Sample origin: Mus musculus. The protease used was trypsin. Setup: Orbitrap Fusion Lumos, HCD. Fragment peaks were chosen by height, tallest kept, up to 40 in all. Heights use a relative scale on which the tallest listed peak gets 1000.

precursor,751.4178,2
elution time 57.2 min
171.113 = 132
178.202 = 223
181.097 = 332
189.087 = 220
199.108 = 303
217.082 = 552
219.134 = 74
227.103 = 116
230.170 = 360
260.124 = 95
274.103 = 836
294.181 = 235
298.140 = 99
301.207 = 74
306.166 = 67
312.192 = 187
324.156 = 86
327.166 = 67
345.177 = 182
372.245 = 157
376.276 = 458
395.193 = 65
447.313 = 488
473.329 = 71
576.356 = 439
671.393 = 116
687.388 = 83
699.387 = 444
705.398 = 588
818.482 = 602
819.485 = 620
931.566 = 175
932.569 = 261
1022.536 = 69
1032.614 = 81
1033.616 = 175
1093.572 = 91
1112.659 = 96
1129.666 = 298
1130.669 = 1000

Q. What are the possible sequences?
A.
1. SEGVPTILEEAK(tmt)	99%

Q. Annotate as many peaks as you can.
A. 171.113 is PT-CO internal, 181.097 is PT-H2O internal, 189.087 is a2, 199.108 is PT internal, 217.082 is b2, 230.170 is cleaved tag, 274.103 is b3, 294.181 is PTI-H2O internal, 312.192 is PTI internal, 376.276 is y1, 447.313 is y2, 576.356 is y3, 687.388 is y4-H2O, 699.387 is y11-NH3++, 705.398 is y4, 818.482 is y5, 819.485 is y5 isotope, 931.566 is y6, 1032.614 is y7, 1129.666 is y8

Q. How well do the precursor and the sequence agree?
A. Calc. m/z 751.4192, error -1.9 ppm.

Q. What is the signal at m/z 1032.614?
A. m/z 1032.614, ion y7, the last 7 residues (TILEEAK), charge 1+.

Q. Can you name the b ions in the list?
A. b2 and b3.

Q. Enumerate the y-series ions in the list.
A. y1, y2, y3, y4, y5, y6, y7 and y8.